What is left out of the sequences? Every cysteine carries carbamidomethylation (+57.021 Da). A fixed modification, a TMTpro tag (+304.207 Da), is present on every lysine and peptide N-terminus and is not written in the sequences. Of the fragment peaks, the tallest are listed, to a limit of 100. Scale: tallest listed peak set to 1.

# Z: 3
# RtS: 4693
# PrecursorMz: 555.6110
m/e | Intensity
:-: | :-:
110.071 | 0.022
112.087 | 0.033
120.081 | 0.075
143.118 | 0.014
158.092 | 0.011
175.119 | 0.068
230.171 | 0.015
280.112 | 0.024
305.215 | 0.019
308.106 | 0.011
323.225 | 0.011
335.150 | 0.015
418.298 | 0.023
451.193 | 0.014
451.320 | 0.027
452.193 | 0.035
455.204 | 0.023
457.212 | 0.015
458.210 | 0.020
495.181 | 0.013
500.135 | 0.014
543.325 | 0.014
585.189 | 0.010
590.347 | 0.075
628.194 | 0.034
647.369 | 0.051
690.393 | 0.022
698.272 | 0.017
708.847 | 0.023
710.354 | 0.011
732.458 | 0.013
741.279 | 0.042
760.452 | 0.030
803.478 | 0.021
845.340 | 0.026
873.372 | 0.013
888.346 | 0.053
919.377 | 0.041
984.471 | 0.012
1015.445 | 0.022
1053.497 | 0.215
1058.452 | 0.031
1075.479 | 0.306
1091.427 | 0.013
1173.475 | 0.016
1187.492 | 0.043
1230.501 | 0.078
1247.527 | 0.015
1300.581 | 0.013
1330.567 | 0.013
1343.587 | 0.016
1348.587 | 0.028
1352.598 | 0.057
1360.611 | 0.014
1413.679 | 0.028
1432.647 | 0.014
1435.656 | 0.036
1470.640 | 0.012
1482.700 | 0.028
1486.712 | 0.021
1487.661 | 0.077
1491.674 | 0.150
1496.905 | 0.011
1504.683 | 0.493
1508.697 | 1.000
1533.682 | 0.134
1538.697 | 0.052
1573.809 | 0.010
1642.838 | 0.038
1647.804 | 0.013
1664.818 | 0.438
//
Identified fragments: no assignments
Top candidate: none found

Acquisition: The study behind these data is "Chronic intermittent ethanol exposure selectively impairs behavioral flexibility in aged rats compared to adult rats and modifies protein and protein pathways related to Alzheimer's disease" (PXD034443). Source organism: Rattus norvegicus. Sample details: material: hippocampus; time: young adult (8 weeks old at start); tmt mix: ethanol gavage and water gavage rats; fraction: 10. Digestion was done with trypsin. The mass spectrometer used for acquisition was Q Exactive HF.